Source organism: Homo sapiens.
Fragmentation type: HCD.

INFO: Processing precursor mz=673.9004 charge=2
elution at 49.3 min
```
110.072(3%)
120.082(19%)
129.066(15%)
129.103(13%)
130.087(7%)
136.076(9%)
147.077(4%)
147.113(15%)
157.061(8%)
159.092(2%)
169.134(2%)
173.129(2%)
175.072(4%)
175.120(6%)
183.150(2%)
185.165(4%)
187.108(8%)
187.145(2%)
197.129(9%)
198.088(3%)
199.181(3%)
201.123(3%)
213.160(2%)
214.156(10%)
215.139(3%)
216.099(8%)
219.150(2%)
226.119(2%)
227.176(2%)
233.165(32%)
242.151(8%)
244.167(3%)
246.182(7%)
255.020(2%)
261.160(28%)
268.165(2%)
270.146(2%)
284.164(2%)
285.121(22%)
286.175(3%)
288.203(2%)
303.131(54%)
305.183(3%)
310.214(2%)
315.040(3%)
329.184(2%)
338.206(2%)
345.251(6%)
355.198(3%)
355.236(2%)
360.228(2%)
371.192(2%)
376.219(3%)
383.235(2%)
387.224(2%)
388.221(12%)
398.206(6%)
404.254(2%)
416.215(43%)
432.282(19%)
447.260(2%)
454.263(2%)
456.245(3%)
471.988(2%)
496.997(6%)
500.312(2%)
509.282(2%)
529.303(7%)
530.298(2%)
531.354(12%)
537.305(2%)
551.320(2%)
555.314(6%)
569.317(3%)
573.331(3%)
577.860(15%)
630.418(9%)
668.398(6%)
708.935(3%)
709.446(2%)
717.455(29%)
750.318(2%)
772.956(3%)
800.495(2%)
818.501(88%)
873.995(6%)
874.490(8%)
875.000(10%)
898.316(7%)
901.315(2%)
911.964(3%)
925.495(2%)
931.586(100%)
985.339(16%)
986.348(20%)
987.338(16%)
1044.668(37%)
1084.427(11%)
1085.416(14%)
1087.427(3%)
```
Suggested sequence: SSQIITSVVSVVK (confidence 99%)
Modifications: none; Chemical formula: C59H107N15O20; Precursor mass error: +3.4 ppm; Share of listed intensity explained: 63%; Measured neutral mass: 1345.786 Da
Identified fragments: {"y1-H2O": 129.103, "y1-NH3": 130.087, "a2": 147.077, "y1": 147.113, "b2-H2O": 157.061, "b2": 175.072, "int SV": 187.108, "int IT-CO": 187.145, "int IT-H2O": 197.129, "int SQ-H2O": 198.088, "int II-CO": 199.181, "int QI-CO": 214.156, "int IT": 215.139, "int SQ": 216.099, "int II": 227.176, "int QI": 242.151, "y2": 246.182, "int SVV-H2O": 268.165, "b3-H2O": 285.121, "int SVV": 286.175, "b3": 303.131, "int SQI": 329.184, "y3": 345.251, "int QII": 355.236, "int TSVV": 387.224, "a4": 388.221, "b4-H2O": 398.206, "b4": 416.215, "y4": 432.282, "b5": 529.303, "y5": 531.354, "y11-H2O 2+": 577.860, "y6": 630.418, "y7": 717.455, "y8-H2O": 800.495, "y8": 818.501, "y9": 931.586, "y10": 1044.668}